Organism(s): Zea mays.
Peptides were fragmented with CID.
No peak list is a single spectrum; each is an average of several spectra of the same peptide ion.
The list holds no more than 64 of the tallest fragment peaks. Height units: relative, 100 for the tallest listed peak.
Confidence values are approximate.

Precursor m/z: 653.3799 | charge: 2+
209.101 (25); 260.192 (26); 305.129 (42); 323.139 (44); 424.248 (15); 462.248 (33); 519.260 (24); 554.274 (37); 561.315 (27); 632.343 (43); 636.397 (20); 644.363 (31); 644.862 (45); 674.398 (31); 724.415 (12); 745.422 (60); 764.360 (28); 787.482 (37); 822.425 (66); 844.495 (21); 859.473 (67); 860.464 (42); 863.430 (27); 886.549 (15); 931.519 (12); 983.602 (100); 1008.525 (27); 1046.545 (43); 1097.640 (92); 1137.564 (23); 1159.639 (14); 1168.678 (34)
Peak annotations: 260.192 -> y2 +LK | 462.248 -> y4 +SD | 561.315 -> y5 +V | 674.398 -> y6 +L | 787.482 -> y7 +L | 886.549 -> y8 +V | 983.602 -> y9 +P | 1097.640 -> y10 +N | 1168.678 -> y11 +A | 209.101 -> b2 +HA | 323.139 -> b3 +N | 519.260 -> b5 +PV | 632.343 -> b6 +L | 745.422 -> b7 +L | 844.495 -> b8 +V | 931.519 -> b9 +S | 1046.545 -> b10 +D | 1159.639 -> b11 +L | 305.129 -> b3-H2O | 644.363 -> parent-H2O^2+ | 644.862 -> parent-NH3^2+ | 424.248 -> int NPVL
Assignment: HANPVLLVSDLK
Estimated confidence: high
Modifications: none
Elemental formula: C59H100N16O17
Theoretical neutral mass: 1304.7452 Da
Share of listed intensity explained: 70%
Cleavages seen: 11 of 11
Order not shown by the fragments: none